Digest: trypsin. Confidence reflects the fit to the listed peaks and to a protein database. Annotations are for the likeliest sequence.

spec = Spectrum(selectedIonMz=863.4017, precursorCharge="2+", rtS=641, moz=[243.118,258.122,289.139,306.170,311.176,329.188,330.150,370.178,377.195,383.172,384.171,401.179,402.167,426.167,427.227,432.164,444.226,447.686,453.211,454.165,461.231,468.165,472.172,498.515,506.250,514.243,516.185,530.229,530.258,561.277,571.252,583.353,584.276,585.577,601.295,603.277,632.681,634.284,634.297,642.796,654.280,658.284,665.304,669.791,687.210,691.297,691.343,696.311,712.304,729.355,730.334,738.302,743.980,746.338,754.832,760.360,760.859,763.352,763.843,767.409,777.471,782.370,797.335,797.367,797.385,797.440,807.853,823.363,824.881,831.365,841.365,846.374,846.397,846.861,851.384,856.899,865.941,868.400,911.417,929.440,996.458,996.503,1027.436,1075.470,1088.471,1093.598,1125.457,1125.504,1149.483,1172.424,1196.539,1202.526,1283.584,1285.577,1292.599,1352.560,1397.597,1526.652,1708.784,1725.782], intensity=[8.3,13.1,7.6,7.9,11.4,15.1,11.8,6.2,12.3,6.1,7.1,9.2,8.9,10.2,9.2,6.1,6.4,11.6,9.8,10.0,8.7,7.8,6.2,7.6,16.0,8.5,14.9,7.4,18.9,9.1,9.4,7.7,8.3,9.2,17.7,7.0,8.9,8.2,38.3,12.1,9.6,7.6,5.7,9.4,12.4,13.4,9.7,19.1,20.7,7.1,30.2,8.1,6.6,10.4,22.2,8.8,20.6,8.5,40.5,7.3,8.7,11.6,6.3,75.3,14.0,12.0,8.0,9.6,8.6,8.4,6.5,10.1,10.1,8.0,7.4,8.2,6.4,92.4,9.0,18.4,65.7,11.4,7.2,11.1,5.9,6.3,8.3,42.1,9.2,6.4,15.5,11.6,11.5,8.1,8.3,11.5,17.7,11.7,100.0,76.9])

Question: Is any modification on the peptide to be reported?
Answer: Modifications to report: none.

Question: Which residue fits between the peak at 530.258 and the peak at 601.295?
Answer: A residue mass of 71.037, that of alanine (A), matches the observed gap of 71.037.

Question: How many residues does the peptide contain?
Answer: Length: 15 residues.

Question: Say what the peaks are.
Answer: b3-H2O at 311.176; b3 at 329.188; y3 at 377.195; internal QNSA at 401.179; b5 at 530.258; b6-NH3 at 584.276; b6 at 601.295; y5 at 634.297; b7 at 730.334; y13-NH3²⁺ at 754.832; y13²⁺ at 763.352; y6 at 797.367; b8-NH3 at 841.365; y7-NH3 at 851.384; y7 at 868.400; b9-H2O at 911.417; b9 at 929.440; y8 at 996.458; b10-NH3 at 1075.470; y9 at 1125.504; y10 at 1196.539; b11-H2O at 1202.526; y11 at 1283.584; y12 at 1397.597; precursor at 1725.782

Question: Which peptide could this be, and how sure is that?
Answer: SLQNSAEQAYQEAMR
Chance of being right: 99%
Not ruled out: none found